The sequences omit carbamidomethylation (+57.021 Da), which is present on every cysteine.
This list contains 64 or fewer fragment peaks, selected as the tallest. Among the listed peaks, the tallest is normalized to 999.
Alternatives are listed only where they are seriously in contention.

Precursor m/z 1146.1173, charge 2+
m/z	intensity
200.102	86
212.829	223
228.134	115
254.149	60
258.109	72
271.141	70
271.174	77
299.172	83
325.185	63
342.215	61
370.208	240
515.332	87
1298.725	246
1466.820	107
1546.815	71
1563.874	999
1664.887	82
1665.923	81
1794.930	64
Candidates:
  AGVAAQETPPAPTETELLVQIR [very likely]
Theoretical neutral mass: 2290.2169 Da; Precursor mass error: +1.4 ppm; Cleavages seen: 7 of 21; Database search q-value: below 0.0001
Ions assigned:
515.332	y4+
1298.725	y11+
1466.820	y13+
1563.874	y14+
228.134	b3+
299.172	b4+
370.208	b5+
271.174	y2-NH3+
342.215	a5+
200.102	int AQ
258.109	int QE
271.141	int AAQ

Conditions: The sample material stems from Microbacterium sp. LEw-1055. Experimental condition: strain: Viu22. The proteins underwent trypsin digestion. Instrument: Q Exactive HF.